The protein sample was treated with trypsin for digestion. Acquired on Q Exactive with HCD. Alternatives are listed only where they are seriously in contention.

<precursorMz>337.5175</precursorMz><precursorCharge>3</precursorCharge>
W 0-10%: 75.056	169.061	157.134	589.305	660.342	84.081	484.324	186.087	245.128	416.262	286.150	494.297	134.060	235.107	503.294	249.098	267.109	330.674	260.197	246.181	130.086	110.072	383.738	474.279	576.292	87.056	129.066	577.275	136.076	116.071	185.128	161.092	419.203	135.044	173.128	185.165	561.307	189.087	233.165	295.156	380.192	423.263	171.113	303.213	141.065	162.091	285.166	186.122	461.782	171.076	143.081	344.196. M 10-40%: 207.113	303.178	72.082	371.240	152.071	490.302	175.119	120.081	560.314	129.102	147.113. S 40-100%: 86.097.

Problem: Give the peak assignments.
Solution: [(86.097, "immonium L/I"), (110.072, "immonium H"), (134.060, "b2++"), (175.119, "y1"), (249.098, "b2-H2O"), (267.109, "b2"), (285.166, "y2-H2O"), (286.150, "y2-NH3"), (303.178, "y2"), (380.192, "b3"), (416.262, "y3"), (419.203, "b4-H2O"), (503.294, "y4"), (577.275, "b6-H2O")]

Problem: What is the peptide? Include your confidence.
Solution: EHLGASIQR
Assignment confidence: 99%

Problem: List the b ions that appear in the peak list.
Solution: b2 and b3.